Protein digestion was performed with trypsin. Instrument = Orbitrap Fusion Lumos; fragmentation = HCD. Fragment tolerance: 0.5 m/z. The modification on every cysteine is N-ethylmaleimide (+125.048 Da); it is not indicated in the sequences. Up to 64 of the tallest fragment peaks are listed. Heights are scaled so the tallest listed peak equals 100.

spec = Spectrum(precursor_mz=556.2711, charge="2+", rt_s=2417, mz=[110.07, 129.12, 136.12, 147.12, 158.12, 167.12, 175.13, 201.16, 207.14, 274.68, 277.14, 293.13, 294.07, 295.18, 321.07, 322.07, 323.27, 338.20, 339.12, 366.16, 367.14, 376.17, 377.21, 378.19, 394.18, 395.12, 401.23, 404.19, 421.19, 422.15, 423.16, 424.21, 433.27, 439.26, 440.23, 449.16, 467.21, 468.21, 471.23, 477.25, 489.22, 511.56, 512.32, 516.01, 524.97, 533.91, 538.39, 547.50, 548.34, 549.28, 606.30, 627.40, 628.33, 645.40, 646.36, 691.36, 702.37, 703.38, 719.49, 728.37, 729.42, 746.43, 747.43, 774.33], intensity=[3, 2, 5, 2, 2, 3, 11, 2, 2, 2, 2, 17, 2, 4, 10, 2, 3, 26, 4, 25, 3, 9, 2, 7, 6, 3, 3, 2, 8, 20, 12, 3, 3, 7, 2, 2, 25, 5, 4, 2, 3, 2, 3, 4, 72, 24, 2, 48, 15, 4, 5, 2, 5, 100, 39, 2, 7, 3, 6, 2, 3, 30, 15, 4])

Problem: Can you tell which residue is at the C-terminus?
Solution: It is arginine (R).

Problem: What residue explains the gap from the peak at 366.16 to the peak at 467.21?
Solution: The gap comes to 101.05. The residue that fits is threonine (T), residue mass 101.05.

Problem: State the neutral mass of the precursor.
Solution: The neutral mass is 1110.528 Da, from (m/z − 1.00728) × 2.

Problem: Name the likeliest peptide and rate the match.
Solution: CHTPPLYR
ID confidence: 99%

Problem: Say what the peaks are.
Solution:
m/z 645.40: y5
m/z 547.50: parent-H2O 2+
m/z 646.36: y5 isotope
m/z 746.43: y6
m/z 338.20: y2 or a2
m/z 467.21: b3
m/z 366.16: b2
m/z 548.34: y4
m/z 747.43: y6 isotope
m/z 175.13: y1
m/z 439.26: a3
m/z 136.12: imm(Y)
m/z 468.21: b3 isotope
m/z 628.33: y5-NH3
m/z 549.28: y4 isotope
m/z 774.33: b6
m/z 367.14: b2 isotope
m/z 729.42: y6-NH3
m/z 110.07: imm(H)
m/z 728.37: y6-H2O
m/z 449.16: b3-H2O
m/z 158.12: y1-NH3
m/z 627.40: y5-H2O
m/z 201.16: a1

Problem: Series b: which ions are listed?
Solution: b2, b3 and b6.

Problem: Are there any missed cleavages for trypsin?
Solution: Zero missed sites.

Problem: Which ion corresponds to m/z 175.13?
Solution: m/z: 175.13 | Ion: y1 | Description: the last residue (R), charge 1+

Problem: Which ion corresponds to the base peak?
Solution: Peak at m/z 645.40, assigned y5: the last 5 residues (PPLYR), charge 1+.